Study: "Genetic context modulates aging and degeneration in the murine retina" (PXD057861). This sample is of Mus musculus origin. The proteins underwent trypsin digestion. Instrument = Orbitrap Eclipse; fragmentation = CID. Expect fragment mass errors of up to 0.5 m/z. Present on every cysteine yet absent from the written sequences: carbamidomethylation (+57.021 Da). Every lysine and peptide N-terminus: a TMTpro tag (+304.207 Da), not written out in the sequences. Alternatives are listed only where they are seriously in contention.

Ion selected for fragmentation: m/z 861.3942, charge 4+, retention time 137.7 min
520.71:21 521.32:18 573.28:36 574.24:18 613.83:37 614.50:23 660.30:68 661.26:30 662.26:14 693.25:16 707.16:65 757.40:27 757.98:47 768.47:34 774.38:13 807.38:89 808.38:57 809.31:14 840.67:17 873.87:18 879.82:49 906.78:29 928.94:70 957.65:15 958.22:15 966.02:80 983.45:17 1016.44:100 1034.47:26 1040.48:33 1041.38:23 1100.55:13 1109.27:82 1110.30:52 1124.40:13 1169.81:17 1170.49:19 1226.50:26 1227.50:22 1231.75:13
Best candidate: TYAQSQGWWTGDDEFNFAQVFSPADDR [0.90]
Calculated monoisotopic mass: 3441.5499 Da; Mass error: -0.6 ppm; Share of listed intensity explained: 46%; Bonds covered: 11 of 26; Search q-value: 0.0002; From protein: Secernin-1 (Scrn1, Q9CZC8); Residues: 206-232; Observed mass: 3441.548 Da; Residues whose order the peaks leave open: T1-Q4, S5-Q6, W9-D12, D13-E14, F15-F17, Q19-V20, P23-R27
What each peak is: y5+ 573.28, y6+ 660.30, y7+ 807.38, y9+ 1034.47, y13++ 757.40, y15++ 879.82, y19++ 1109.27, b4+ 768.47, b6+ 983.45, b7+ 1040.48, b8+ 1226.50, b17++ 1169.81, y6+ iso1 661.26, y7+ iso1 808.38, b7+ iso1 1041.38, b8+ iso1 1227.50